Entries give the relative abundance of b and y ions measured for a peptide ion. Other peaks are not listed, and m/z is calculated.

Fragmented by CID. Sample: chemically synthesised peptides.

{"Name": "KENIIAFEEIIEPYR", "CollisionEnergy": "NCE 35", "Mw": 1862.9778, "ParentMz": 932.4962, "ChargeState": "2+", "mass": [338.182, 372.188, 408.734, 435.235, 460.248, 473.256, 485.272, 524.769, 537.777, 564.278, 594.319, 598.356, 633.822, 650.861, 669.393, 677.362, 690.364, 715.382, 746.906, 790.446, 803.927, 816.461, 845.440, 868.449, 919.488, 945.504, 1048.531, 1074.547, 1187.631, 1195.599, 1266.636, 1300.715, 1379.721, 1429.757, 1492.805, 1689.873], "relInt": [4.0, 23.0, 2.0, 84.0, 1.0, 3.0, 49.0, 1.0, 2.0, 76.0, 2.0, 55.0, 4.0, 4.0, 39.0, 48.0, 4.0, 3.0, 6.0, 29.0, 18.0, 34.0, 3.0, 9.0, 22.0, 10.0, 44.0, 17.0, 29.0, 67.0, 100.0, 58.0, 62.0, 60.0, 43.0, 5.0], "annotation": ["y2", "b3", "b7^2+", "y3", "y7^2+", "b8^2+", "b4", "y8^2+", "b9^2+", "y4", "b10^2+", "b5", "y10^2+", "b11^2+", "b6", "y5", "y11^2+", "b12^2+", "y12^2+", "y6", "y13^2+", "b7", "b14^2+", "y14^2+", "y7", "b8", "y8", "b9", "b10", "y9", "y10", "b11", "y11", "b12", "y12", "b14"]}

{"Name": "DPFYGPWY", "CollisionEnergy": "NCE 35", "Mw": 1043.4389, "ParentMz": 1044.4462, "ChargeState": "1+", "mass": [360.155, 368.160, 465.213, 522.235, 523.219, 580.240, 677.293, 685.298, 832.366, 863.372, 929.419], "relInt": [6.0, 8.0, 46.0, 55.0, 9.0, 34.0, 4.0, 51.0, 21.0, 100.0, 9.0], "annotation": ["b3", "y2", "y3", "y4", "b4", "b5", "b6", "y5", "y6", "b7", "y7"]}

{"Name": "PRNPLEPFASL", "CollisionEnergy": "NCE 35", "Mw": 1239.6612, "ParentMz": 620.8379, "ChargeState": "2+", "mass": [219.134, 254.161, 290.171, 368.204, 402.722, 437.239, 476.256, 511.775, 534.292, 555.291, 578.341, 663.335, 707.383, 804.436, 873.472, 951.505, 987.515, 1022.542, 1109.574], "relInt": [6.0, 2.0, 4.0, 3.0, 6.0, 2.0, 7.0, 41.0, 79.0, 66.0, 18.0, 7.0, 100.0, 2.0, 2.0, 10.0, 3.0, 20.0, 2.0], "annotation": ["y2", "b2", "y3", "b3", "b7^2+", "y4", "b8^2+", "b9^2+", "y5", "b10^2+", "b5", "y6", "b6", "b7", "y8", "b8", "y9", "b9", "b10"]}

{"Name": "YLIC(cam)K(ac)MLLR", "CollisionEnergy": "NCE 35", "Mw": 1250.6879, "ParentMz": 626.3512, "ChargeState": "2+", "mass": [277.155, 288.203, 390.239, 401.287, 431.736, 488.278, 532.328, 544.820, 550.269, 702.433, 720.375, 851.415, 862.464, 964.499, 975.548, 1077.583, 1088.632], "relInt": [41.0, 26.0, 11.0, 15.0, 7.0, 100.0, 21.0, 6.0, 5.0, 27.0, 8.0, 14.0, 87.0, 28.0, 79.0, 23.0, 1.0], "annotation": ["b2", "y2", "b3", "y3", "y6^2+", "y7^2+", "y4", "y8^2+", "b4", "y5", "b5", "b6", "y6", "b7", "y7", "b8", "y8"]}